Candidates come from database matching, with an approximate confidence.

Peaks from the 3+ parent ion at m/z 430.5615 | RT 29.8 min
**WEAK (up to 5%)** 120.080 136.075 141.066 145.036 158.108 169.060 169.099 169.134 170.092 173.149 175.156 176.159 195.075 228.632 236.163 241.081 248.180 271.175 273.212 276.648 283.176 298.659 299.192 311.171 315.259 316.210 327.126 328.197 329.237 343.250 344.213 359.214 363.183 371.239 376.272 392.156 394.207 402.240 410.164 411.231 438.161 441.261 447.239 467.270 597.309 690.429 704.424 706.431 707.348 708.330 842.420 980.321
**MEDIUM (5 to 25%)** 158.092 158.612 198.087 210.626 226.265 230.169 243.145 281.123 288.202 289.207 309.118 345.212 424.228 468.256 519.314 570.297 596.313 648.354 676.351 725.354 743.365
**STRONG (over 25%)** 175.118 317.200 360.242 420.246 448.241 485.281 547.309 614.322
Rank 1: (tmt)-SMVEEGT(-h2o)GLR
Match confidence: 0.90
Competing matches: n/a
Mods: a TMT 6/10/11-plex tag on the N-terminus and dehydration on T7
Monoisotopic mass: 1288.6648 Da
Taxon: Homo sapiens
Residues the ladder does not order: G6-G8
Peak identities: 448.241: b2, 317.200: b1, 547.309: b3, 485.281: y5, 614.322: y6, 420.246: a2, 175.118: y1, 230.169: whole tag, 519.314: a3, 743.365: y7, 725.354: y7-H2O, 243.145: y5(2+), 596.313: y6-H2O, 158.092: y1-NH3, 676.351: b4, 289.207: a1, 288.202: y2, 468.256: y5-NH3, 198.087: GT(-h2o)G internal, 648.354: a4, 141.066: GT(-h2o) internal, 298.659: y6-H2O(2+), 271.175: y2-NH3, 411.231: y4-NH3, 311.171: GT(-h2o)GL internal, 328.197: y3-NH3, 467.270: y5-H2O, 363.183: y7-H2O(2+), 327.126: EGT(-h2o)G internal

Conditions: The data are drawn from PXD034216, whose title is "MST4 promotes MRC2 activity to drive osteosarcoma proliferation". Species sampled: Homo sapiens. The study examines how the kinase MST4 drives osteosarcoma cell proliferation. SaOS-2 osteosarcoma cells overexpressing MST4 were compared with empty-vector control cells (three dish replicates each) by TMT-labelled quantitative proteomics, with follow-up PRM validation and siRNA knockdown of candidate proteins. Recorded for this sample: strain: SaOS-2; material: osteosarcoma cells; tmt mix: MST4 overexpression and empty vector control, three replicates each. The peptides come from proteins digested with trypsin. Spectra were recorded on Orbitrap Fusion using HCD fragmentation.